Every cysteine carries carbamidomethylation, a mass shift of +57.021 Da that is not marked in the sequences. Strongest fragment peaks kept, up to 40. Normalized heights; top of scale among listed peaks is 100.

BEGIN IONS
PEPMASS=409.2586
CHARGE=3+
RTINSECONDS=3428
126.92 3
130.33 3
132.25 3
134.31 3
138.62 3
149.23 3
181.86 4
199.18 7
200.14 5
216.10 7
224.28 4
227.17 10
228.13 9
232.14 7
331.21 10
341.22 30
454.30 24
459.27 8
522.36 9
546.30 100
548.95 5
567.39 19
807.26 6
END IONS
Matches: {"LLLNLISQVGR": "secure"}
Modifications: none; Elemental formula: C55H100N16O15; Precursor mass error: -1.2 ppm; Matched intensity: 84%; From protein: Transformation/transcription domain-associated protein (TRRAP, Q9Y4A5); Neutral mass: 1224.754 Da
Peak assignments: y2 at 232.14, y3 at 331.21, y4 at 459.27, y5 at 546.30, b2 at 227.17, b4 at 454.30, b5 at 567.39, a2 at 199.18, internal LN-CO at 200.14, internal SQ at 216.10, internal LN at 228.13, internal LLN at 341.22

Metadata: Sampled organism(s): Homo sapiens. The proteins underwent trypsin digestion. Which fragmentation method? HCD.